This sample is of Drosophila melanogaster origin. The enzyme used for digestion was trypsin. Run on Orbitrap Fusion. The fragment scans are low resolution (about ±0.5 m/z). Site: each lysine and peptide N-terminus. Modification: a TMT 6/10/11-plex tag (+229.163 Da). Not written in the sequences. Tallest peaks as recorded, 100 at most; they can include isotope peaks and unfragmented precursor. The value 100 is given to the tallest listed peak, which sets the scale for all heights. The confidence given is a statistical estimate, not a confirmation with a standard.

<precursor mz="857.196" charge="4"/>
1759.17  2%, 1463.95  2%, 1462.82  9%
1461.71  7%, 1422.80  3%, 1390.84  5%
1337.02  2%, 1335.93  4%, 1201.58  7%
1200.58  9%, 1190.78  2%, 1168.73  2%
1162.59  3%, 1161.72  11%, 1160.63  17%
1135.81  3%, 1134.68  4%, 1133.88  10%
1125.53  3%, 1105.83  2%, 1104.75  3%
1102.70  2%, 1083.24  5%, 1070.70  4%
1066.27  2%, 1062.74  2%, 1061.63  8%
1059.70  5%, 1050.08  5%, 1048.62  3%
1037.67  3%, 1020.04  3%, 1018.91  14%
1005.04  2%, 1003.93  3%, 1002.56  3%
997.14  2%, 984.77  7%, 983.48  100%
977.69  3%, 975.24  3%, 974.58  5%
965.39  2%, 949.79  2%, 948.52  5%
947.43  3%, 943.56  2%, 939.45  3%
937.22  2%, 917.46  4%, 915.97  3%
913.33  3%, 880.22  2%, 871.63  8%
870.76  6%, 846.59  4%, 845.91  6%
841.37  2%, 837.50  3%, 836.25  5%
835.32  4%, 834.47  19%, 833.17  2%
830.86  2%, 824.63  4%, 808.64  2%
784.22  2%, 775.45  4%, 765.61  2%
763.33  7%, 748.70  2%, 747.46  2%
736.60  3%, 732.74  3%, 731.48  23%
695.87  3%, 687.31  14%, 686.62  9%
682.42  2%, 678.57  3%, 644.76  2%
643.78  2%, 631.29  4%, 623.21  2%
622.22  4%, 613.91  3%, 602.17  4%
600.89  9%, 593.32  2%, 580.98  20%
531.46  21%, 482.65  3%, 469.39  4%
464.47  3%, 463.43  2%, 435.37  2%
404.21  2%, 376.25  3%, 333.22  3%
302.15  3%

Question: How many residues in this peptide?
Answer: The peptide is 32 residues long.

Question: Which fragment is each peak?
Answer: 333.22 = y3 +SAR | 404.21 = y4 +A | 775.45 = y7 +NQE | 917.46 = y9 +AA | 1200.58 = y12 +PGE | 600.89 = y12^2 | 983.48 = y20^2 | 1018.91 = y21^2 +A | 1083.24 = y22^2 +E | 1133.88 = y23^2 +T | 763.33 = b5 | 948.52 = b7 +AN | 531.46 = b8^2 +L | 1160.63 = b9 +V | 580.98 = b9^2 | 1390.84 = b11 +TE | 1461.71 = b12 +A | 1190.78 = b22^2 | 469.39 = b3-H3PO4 | 1462.82 = b28-H3PO4^2 | 834.47 = b6 or y17^2 | 1161.72 = b9 isotope | 1201.58 = y12 isotope

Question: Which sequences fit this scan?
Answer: LGS[+79.9663]PVANLVTEAPTVPVALSPGEAANQEASAR
Confidence: high

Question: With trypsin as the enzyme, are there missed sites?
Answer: No site was missed.